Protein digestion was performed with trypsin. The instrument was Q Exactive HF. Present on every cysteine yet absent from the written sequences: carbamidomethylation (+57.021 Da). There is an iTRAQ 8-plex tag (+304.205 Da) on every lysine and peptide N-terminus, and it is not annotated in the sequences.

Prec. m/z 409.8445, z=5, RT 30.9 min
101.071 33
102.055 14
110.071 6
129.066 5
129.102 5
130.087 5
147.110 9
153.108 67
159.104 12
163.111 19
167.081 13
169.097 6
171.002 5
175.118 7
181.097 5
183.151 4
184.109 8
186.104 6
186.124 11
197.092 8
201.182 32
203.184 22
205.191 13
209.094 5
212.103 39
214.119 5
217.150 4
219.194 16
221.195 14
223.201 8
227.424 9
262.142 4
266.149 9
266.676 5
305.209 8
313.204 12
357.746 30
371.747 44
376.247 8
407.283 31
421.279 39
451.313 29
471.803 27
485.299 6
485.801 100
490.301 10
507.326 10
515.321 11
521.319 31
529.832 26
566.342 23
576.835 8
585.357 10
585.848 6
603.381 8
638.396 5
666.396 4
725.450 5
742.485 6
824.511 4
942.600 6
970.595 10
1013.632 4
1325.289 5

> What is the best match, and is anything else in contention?
ARPLVEAQPNVDK
Confidence: very high, 99%

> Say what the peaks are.
- 485.801: b6++
- 371.747: b4++
- 421.279: b5++
- 101.071: imm. Q
- 521.319: b7++
- 451.313: y1
- 566.342: y2
- 102.055: imm. E
- 515.321: b2-NH3
- 970.595: b6
- 576.835: b8-NH3++
- 376.247: b1
- 305.209: whole tag
- 942.600: a6
- 742.485: b4
- 266.676: b2++

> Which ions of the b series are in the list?
b1, b2, b4, b5, b6 and b7.

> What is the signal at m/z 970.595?
m/z 970.595 is b6: the first 6 residues (ARPLVE), charge 1+.

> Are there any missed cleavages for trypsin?
Missed sites: 0.

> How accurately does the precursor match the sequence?
The error is -1.4 ppm relative to the theoretical m/z of 409.8451.